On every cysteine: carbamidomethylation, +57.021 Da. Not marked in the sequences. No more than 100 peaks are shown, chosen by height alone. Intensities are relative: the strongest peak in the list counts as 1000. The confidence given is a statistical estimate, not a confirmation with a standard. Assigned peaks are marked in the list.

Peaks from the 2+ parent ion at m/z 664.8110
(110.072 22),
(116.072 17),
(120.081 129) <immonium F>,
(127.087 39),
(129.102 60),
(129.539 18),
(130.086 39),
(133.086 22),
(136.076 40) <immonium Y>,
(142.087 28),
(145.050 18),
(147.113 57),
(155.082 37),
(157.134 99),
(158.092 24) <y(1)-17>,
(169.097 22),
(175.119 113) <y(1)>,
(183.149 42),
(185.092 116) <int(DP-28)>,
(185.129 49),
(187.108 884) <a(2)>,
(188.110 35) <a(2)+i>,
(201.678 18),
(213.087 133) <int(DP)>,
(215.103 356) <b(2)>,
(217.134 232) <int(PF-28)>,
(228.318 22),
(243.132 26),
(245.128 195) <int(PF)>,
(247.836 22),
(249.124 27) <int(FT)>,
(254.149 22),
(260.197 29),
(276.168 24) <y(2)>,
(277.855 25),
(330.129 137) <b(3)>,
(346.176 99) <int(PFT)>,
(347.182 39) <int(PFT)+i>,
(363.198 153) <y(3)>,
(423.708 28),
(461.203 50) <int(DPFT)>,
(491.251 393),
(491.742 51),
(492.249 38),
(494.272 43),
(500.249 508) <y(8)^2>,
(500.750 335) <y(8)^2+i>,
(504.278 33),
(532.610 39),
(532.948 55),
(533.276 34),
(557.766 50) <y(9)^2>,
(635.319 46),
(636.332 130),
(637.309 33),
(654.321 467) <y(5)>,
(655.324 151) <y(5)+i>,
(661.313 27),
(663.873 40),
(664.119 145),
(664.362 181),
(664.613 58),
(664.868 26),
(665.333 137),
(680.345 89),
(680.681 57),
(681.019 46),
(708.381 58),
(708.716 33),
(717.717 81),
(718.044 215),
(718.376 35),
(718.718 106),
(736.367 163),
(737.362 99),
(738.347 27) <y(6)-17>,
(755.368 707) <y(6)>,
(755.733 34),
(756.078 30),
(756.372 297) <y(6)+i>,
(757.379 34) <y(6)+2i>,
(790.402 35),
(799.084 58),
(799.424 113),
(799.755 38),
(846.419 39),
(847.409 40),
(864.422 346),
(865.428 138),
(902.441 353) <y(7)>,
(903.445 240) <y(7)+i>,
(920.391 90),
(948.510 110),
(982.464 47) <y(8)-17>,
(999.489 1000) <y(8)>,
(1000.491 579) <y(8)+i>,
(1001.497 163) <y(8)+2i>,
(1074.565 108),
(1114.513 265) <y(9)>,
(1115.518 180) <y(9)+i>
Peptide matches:
1. DVDPFTYQSTR: near certain
Modifications: none | Molecular formula: C58H85N15O21 | Intensity explained: 65% | Protein match: Oxidative stress-induced growth inhibitor 1 (OSGIN1, Q9UJX0) | Residues: 428-438 | Species: Homo sapiens | Residues whose order the peaks leave open: D1-V2, Y7-Q8

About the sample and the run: Derived from Homo sapiens. How were the ions fragmented? By HCD.